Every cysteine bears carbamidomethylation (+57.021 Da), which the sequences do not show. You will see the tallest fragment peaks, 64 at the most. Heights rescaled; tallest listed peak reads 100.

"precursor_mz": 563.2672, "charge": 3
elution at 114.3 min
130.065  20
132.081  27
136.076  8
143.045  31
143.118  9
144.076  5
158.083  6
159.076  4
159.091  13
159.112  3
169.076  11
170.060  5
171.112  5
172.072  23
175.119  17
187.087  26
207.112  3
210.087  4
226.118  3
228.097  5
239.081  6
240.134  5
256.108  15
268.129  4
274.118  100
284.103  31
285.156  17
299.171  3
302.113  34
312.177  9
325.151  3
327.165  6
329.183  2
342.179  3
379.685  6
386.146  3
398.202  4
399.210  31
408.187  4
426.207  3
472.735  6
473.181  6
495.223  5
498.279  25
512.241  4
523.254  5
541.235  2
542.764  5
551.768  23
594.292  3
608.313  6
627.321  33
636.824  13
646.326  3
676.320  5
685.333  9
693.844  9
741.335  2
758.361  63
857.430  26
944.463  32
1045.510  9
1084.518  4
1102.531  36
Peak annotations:
m/z 175.119: y1+
m/z 312.177: y2+
m/z 399.210: y3+
m/z 498.279: y4+
m/z 627.321: y5+
m/z 758.361: y6+
m/z 379.685: y6++
m/z 857.430: y7+
m/z 944.463: y8+
m/z 472.735: y8++
m/z 1045.510: y9+
m/z 523.254: y9++
m/z 1102.531: y10+
m/z 551.768: y10++
m/z 608.313: y11++
m/z 636.824: y12++
m/z 693.844: y13++
m/z 302.113: b2+
m/z 473.181: b4+
m/z 741.335: y6-NH3+
m/z 1084.518: y10-H2O+
m/z 542.764: y10-H2O++
m/z 685.333: y13-NH3++
m/z 284.103: b2-H2O+
m/z 274.118: a2+
m/z 143.118: int GL-CO
m/z 144.076: int NG-CO
m/z 159.076: int GT
m/z 171.112: int GL
m/z 172.072: int NG
m/z 285.156: int NGL
m/z 329.183: int GLGT
m/z 342.179: int NGLG
m/z 159.091: immonium W
Putative peptide: DWNGLGTSVMEVSHR, probability 99%
Mods: none
Calculated mass: 1686.7784 Da
Matched intensity: 73%
Cleavages seen: 13 of 14
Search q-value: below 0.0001
Source protein: Phosphoserine aminotransferase (serC, Q8XEA7)

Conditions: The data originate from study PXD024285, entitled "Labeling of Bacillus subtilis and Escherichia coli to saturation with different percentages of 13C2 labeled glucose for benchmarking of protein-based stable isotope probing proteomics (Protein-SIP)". The study's record names Escherichia coli and Bacillus subtilis subsp. subtilis 6051-HGW. Sample conditions: strain: K12; material: cells; medium: M9 minimal medium with glucose; treatment: glucose-2-13C labeling; dose: 0% 13C2 glucose (natural abundance). Protease used: trypsin. Acquisition: HCD on Q Exactive Plus.